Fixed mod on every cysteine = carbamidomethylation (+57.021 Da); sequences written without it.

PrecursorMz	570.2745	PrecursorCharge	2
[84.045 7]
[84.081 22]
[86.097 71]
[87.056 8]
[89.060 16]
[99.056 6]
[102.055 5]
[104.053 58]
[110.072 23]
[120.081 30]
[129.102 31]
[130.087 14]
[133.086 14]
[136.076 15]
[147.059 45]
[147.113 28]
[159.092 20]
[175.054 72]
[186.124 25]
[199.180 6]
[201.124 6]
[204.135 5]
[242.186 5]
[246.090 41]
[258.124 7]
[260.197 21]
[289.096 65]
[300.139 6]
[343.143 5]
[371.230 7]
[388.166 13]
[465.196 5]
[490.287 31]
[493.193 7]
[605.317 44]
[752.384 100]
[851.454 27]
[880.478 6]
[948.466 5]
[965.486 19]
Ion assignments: 147.113 [y1 +K], 260.197 [y2 +L], 490.287 [y4 +TE], 605.317 [y5 +D], 752.384 [y6 +F], 851.454 [y7 +V], 965.486 [y8 +N], 175.054 [b1 +(+43.01)-M], 289.096 [b2 +N], 388.166 [b3 +V], 129.102 [y1-H2O], 130.087 [y1-NH3], 242.186 [y2-H2O], 371.230 [y3-H2O], 948.466 [y8-NH3], 147.059 [a1], 493.193 [int. FDTE], 84.045 [imm(E-H2O)], 84.081 [imm(K-NH3)], 86.097 [imm(L/I)], 87.056 [imm(N)], 102.055 [imm(E)], 104.053 [imm(M)], 120.081 [imm(F)]
Best hit: (+43.01)-MNVFDTELK - 99%
Mods: carbamylation on the N-terminus
Error: +1.4 ppm
Share of listed intensity explained: 78%
Bond coverage: 7 of 8
Protein match: Sarcoplasmic/endoplasmic reticulum calcium ATPase 2 (ATP2A2, P16615)
Organism: Homo sapiens
Measured neutral mass: 1138.534 Da

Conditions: Species: Homo sapiens. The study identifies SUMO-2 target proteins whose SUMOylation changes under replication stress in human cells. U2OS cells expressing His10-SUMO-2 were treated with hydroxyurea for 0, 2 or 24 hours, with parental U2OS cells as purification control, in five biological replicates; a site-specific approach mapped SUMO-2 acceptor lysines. Sample conditions: strain: U2OS; treatment: hydroxyurea; time: 2 h; extract: His10-SUMO-2 conjugate purification (denaturing). Proteins were subjected to digestion with trypsin. How were the ions fragmented? By HCD.